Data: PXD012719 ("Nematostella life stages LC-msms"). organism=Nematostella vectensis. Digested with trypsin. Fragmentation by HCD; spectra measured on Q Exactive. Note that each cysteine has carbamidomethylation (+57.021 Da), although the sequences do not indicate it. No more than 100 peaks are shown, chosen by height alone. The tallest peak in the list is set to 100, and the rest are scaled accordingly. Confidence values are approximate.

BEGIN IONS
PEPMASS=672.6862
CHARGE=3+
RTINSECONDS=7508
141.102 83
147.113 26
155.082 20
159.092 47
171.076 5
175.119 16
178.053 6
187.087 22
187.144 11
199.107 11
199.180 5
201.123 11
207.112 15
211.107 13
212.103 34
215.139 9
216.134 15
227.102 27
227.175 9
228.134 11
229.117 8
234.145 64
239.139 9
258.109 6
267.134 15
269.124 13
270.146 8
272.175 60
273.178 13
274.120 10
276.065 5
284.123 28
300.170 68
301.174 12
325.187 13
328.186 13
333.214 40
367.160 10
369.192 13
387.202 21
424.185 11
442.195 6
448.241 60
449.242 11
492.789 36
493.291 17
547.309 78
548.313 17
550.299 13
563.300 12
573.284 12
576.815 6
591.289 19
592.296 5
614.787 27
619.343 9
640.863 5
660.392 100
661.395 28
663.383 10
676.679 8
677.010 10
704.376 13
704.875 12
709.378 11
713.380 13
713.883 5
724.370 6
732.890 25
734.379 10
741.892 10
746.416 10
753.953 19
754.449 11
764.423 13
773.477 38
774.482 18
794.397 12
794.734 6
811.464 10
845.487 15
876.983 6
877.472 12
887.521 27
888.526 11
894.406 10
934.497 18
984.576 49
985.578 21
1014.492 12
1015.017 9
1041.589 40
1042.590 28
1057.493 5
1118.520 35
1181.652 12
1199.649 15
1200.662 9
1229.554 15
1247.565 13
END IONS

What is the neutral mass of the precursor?
It comes to 2015.037 Da, via (m/z − 1.00728) × 3.

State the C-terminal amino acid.
Lysine, i.e. K.

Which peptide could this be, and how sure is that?
1. IWSFGPEGTGPNLLVDVSK (confidence 99%)

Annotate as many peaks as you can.
660.392 (y6), 547.309 (y5), 300.170 (b2), 234.145 (y2), 448.241 (y4), 272.175 (a2), 984.576 (y9), 159.092 (imm W), 1041.589 (y10), 333.214 (y3), 773.477 (y7), 492.789 (y9²⁺), 212.103 (internal-PN), 284.123 (internal-GPE), 1042.590 (y10 M+1), 661.395 (y6 M+1), 227.102 (internal-PE), 887.521 (y8), 147.113 (y1), 732.890 (y15-H2O²⁺), 985.578 (y9 M+1), 387.202 (b3), 155.082 (internal-GP), 591.289 (b5), 774.482 (y7 M+1), 548.313 (y5 M+1), 493.291 (y9²⁺ M+1), 1199.649 (y12), 216.134 (y2-H2O), 273.178 (a2 M+1), 328.186 (internal-LVD), 713.380 (y14²⁺), 369.192 (b3-H2O), 269.124 (internal-GPN), 704.376 (y14-H2O²⁺), 325.187 (internal-PNL), 573.284 (b5-H2O), 704.875 (y14-H2O²⁺ M+1), 301.174 (b2 M+1), 563.300 (a5), 1181.652 (y12-H2O), 228.134 (internal-NL), 449.242 (y4 M+1), 199.107 (internal-PE-CO), 888.526 (y8 M+1), 274.120 (internal-WS), 741.892 (y15²⁺), 1200.662 (y12 M+1), 227.175 (internal-LL), 442.195 (internal-PEGTG), 199.180 (internal-LL-CO), 713.883 (y14²⁺ M+1), 592.296 (b5 M+1)

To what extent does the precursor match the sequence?
Expected m/z 672.6861; deviation +0.2 ppm.

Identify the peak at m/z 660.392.
The peak at m/z 660.392 is the ion y6, which here means the last 6 residues (LVDVSK), charge 1+.

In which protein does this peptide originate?
Tr-type G domain-containing protein (NEMVEDRAFT_v1g162182, A7RSB9), residues 622 to 640; the same sequence is also encoded elsewhere (other genes: 1).